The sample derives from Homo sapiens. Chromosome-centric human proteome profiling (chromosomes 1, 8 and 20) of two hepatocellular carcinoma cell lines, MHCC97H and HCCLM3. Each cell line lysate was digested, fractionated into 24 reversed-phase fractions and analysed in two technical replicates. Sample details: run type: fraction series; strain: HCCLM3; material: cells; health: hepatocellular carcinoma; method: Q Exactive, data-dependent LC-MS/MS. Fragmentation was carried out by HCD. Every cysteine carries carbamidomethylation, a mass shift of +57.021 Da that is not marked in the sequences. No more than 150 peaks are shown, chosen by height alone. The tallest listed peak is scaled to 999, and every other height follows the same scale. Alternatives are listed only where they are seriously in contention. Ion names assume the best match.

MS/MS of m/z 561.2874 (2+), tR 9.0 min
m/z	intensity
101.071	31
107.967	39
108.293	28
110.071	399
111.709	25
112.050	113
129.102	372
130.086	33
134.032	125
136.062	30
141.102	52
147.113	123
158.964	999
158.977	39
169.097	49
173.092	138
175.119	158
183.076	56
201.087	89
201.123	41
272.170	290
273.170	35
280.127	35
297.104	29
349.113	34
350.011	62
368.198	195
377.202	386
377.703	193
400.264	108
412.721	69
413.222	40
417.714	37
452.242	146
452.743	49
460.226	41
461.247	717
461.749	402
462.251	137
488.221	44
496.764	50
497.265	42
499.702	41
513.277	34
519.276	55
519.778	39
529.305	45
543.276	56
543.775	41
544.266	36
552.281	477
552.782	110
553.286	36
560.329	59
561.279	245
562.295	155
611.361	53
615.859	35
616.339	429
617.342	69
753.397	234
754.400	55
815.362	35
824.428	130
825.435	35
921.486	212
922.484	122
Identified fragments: 175.119 -> y(1) +R | 272.170 -> y(2) +P | 400.264 -> y(3) +K | 529.305 -> y(4) +E | 616.339 -> y(5) +S | 753.397 -> y(6) +H | 377.202 -> y(6)++ | 824.428 -> y(7) +A | 412.721 -> y(7)++ | 921.486 -> y(8) +P | 461.247 -> y(8)++ | 496.764 -> y(9)++ +A | 201.087 -> b(2) +EA | 368.198 -> y(6)-H2O++ | 452.242 -> y(8)-H2O++ | 183.076 -> b(2)-H2O | 280.127 -> b(3)-H2O | 488.221 -> b(5)-H2O | 173.092 -> a(2) | 552.281 -> precursor-H2O++ | 141.102 -> internal AP-CO | 169.097 -> internal AP | 110.071 -> imm H | 273.170 -> y(2) isotope | 377.703 -> y(6)++ isotope | 413.222 -> y(7)++ isotope | 452.743 -> y(8)-H2O++ isotope | 461.749 -> y(8)++ isotope | 462.251 -> y(8)++ 2nd isotope | 497.265 -> y(9)++ isotope | 552.782 -> precursor-H2O++ isotope | 553.286 -> precursor-H2O++ 2nd isotope | 617.342 -> y(5) isotope | 754.400 -> y(6) isotope | 825.435 -> y(7) isotope | 922.484 -> y(8) isotope
Matches:
#1 EAPAHSEKPR, probability 0.99
Elemental formula: C47H76N16O16 | Monoisotopic mass: 1120.5625 Da | Error: -2.0 ppm | Source protein: SPATS2-like protein (SPATS2L, Q9NUQ6) | Position in protein: 500-509 | Protein's organism: Homo sapiens | Order not fixed by the main ion series: none